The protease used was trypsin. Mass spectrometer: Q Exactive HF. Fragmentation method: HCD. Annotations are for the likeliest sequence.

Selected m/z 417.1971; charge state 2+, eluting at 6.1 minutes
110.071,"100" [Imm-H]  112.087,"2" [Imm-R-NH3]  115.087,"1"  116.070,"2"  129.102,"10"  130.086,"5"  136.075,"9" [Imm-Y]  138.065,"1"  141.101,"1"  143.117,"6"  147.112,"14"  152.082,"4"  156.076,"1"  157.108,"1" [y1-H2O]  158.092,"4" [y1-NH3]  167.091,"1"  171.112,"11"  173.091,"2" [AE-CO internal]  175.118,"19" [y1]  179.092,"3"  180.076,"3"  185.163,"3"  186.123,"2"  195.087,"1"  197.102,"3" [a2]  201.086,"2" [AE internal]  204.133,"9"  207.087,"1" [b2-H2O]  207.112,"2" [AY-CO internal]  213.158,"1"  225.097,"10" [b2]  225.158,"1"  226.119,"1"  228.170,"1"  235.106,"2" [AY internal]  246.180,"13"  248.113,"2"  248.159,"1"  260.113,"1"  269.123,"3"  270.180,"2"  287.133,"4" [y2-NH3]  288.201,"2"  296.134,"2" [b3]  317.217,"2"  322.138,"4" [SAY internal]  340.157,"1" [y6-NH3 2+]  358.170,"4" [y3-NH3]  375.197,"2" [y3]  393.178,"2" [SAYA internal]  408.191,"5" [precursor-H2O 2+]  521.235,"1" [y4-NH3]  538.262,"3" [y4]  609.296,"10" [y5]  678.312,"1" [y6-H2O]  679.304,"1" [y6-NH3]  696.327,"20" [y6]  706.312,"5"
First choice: HSAYAER (0.99)
Modified residues: none
Formula: C35H52N12O12
Error: -3.7 ppm
Bonds covered: 5 of 6
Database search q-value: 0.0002
Observed mass: 832.380 Da
Residues whose order the peaks leave open: A5-E6